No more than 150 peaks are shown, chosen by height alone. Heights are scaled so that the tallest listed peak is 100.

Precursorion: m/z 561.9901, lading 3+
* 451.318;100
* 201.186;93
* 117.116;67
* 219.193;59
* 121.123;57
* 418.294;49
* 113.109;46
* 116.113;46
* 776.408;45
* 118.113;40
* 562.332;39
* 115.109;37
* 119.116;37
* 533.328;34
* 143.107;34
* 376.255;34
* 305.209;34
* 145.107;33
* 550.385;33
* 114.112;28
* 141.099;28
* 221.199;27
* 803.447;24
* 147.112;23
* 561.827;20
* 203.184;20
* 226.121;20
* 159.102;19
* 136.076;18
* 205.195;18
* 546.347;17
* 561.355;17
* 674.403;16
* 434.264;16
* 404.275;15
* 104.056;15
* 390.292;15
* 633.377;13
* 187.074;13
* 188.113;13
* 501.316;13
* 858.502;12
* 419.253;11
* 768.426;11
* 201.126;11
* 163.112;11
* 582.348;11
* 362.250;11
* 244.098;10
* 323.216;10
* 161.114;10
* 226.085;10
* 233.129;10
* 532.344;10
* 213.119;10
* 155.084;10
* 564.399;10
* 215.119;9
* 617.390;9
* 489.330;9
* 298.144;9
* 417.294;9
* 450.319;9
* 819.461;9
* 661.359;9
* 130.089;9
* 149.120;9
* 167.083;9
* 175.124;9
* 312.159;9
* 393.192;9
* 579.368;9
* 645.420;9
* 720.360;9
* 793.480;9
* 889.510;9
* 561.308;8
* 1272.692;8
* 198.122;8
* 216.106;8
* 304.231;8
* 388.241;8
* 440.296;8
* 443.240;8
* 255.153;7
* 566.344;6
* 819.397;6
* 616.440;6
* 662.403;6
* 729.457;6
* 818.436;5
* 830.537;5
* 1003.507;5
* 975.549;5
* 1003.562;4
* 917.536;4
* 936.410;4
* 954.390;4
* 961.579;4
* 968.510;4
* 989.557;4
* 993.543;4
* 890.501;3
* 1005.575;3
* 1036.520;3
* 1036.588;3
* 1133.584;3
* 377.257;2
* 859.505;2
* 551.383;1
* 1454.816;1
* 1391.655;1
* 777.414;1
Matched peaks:
ion	m/z
y1 +K(itraq8)	451.318
y2 +M	582.348
y4 +GE	768.426
b1 +(itraq8)-I	418.294
b2 +Q	546.347
b3 +A	617.390
b4 +G	674.403
b5 +E	803.447
a1	390.292
cleaved tag	305.209
reporter	113.109
reporter	114.112
reporter	115.109
reporter	116.113
reporter	117.116
reporter	118.113
reporter	119.116
Hits:
- (itraq8)-IQAGEIGEMK(itraq8), very strong, 99%
Modifications: an iTRAQ 8-plex tag on the N-terminus and an iTRAQ 8-plex tag on K10
Theoretical neutral mass: 1682.9487 Da
Backbone bonds with an ion: 8 of 9
Protein's organism: Homo sapiens
Neutral mass: 1682.948 Da
Order not fixed by the main ion series: G7-E8

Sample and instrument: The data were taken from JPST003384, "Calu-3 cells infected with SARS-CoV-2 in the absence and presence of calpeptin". The sample comes from Homo sapiens. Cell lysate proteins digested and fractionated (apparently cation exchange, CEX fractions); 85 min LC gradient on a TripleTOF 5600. Recorded for this sample: strain: Calu-3; material: cells. Proteolytic enzyme: trypsin. The mass spectrometer used for acquisition was TripleTOF 5600.